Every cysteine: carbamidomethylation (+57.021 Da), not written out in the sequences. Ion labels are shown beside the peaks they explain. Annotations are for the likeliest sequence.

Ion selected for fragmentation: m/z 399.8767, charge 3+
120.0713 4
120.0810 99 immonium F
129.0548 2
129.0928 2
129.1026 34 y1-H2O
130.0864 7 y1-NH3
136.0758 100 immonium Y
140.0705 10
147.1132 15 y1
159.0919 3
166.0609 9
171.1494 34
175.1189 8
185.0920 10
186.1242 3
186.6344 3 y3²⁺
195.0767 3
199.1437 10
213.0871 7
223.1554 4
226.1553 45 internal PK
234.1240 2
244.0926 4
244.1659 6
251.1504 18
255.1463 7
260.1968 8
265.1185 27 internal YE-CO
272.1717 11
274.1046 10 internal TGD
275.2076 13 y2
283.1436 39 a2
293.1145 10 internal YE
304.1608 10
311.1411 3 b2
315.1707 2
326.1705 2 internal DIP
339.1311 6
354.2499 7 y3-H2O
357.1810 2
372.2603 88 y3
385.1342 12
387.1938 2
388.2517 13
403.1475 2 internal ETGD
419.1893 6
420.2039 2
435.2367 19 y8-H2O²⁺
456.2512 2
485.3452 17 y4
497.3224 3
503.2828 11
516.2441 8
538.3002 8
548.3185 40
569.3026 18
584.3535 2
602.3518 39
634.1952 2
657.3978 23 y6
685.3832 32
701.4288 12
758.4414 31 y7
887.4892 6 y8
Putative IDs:
  FYETGDIPKK - 99%
Formula: C56H84N12O17; Calculated mass: 1196.6077 Da; Error: +0.4 ppm; Explained intensity: 60%; Precursor neutral mass: 1196.608 Da; Order not fixed by the main ion series: F1-Y2, G5-D6

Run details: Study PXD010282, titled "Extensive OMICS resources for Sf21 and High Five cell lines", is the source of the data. The study's record names Spodoptera frugiperda and Trichoplusia ni. Digestion: trypsin. Multiply charged fragments may be listed at their singly charged m/z, since the data were charge-deconvoluted.